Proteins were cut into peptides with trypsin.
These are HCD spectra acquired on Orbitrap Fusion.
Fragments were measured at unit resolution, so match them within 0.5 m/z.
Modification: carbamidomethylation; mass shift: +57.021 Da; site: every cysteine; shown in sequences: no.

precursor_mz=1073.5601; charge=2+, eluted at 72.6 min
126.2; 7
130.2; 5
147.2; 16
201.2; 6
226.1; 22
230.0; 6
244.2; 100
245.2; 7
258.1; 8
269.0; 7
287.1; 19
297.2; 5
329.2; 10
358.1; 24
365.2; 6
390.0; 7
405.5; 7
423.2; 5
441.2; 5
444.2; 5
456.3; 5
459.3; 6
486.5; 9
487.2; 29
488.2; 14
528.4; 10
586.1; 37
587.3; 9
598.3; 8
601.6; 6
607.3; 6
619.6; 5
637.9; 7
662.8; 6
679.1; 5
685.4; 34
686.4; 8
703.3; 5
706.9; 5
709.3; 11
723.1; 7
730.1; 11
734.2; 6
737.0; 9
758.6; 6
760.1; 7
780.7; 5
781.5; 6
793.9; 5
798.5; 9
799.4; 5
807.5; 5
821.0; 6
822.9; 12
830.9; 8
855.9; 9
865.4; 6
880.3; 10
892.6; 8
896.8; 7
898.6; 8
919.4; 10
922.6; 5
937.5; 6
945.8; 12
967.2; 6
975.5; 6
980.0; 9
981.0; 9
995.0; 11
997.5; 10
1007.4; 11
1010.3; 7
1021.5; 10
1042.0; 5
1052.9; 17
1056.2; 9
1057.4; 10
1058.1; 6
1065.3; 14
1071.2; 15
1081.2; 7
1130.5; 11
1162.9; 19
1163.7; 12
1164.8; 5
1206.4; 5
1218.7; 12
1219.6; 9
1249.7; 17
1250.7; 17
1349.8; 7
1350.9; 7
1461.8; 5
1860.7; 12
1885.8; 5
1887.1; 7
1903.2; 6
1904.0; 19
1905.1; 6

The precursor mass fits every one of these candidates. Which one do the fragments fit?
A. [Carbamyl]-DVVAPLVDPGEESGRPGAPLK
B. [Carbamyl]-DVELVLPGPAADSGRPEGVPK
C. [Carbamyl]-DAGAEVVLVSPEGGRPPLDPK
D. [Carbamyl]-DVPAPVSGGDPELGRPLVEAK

[Carbamyl]-DAGAEVVLVSPEGGRPPLDPK, candidate C. b and y ion matches: 6 for A, 7 for B, 19 for C and 8 for D.

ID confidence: 90%
Matched peaks:
| m/z | ion |
|---|---|
| 130.2 | y1-NH3 |
| 147.2 | y1 |
| 226.1 | y2-H2O |
| 230.0 | b2 |
| 244.2 | y2 |
| 287.1 | b3 |
| 358.1 | b4 |
| 459.3 | a5 |
| 487.2 | b5 |
| 586.1 | b6 |
| 587.3 | b6+i |
| 685.4 | b7 |
| 686.4 | b7+i |
| 798.5 | b8 |
| 799.4 | b8+i |
| 830.9 | y16²⁺ |
| 919.4 | y9-NH3 |
| 1249.7 | y12 |
| 1461.8 | y14 |